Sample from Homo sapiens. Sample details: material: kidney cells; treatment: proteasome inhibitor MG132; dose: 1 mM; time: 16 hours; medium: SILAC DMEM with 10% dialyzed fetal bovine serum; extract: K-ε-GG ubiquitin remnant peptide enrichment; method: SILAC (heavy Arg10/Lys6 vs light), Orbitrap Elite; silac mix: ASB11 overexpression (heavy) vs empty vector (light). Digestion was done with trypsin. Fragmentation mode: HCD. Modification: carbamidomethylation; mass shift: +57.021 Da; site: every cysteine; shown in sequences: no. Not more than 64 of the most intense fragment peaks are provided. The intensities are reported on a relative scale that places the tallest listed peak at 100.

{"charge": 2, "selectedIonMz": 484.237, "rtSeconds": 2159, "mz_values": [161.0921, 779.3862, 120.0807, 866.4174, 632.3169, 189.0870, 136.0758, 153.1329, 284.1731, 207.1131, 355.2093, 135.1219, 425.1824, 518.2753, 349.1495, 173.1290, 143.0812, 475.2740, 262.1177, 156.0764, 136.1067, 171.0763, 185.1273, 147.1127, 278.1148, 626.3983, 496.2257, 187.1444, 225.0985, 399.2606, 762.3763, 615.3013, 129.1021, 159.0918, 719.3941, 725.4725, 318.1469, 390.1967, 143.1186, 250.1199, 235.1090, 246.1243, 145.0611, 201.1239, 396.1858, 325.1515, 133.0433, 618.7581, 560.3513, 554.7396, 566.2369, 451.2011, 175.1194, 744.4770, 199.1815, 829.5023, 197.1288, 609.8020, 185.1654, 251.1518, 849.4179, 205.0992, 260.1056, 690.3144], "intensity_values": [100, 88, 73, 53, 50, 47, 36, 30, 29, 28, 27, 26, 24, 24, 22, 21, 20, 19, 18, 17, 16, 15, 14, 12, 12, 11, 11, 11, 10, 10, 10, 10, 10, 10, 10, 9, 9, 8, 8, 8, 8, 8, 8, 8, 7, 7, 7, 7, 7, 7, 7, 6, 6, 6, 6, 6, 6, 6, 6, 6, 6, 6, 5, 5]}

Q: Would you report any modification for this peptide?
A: Yes, the peptide bears a heavy SILAC label on K8.

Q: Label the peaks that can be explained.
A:
* 153.1329 = y1 +K[Label:13C(6)]
* 284.1731 = y2 +M
* 355.2093 = y3 +A
* 518.2753 = y4 +Y
* 632.3169 = y5 +N
* 779.3862 = y6 +F
* 390.1967 = y6^2+
* 866.4174 = y7 +S
* 189.0870 = b2 +TS
* 135.1219 = y1-18
* 136.1067 = y1-17
* 171.0763 = b2-18
* 318.1469 = b3-18
* 161.0921 = a2
* 207.1131 = int SF-28
* 235.1090 = int SF
* 250.1199 = int NY-28
* 262.1177 = int FN
* 278.1148 = int NY
* 349.1495 = int SFN
* 425.1824 = int FNY
* 496.2257 = int FNYA
* 120.0807 = imm F
* 136.0758 = imm Y

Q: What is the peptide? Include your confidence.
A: TSFNYAMK[Label:13C(6)] (0.99)

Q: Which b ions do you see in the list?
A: b2.

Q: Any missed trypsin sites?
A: No site was missed.

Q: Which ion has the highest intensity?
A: Peak m/z 161.0921 -> a2: the first 2 residues (TS), charge 1+, minus CO.

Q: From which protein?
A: NAD(P)H dehydrogenase [quinone] 1 (NQO1, P15559), residues 16 to 23.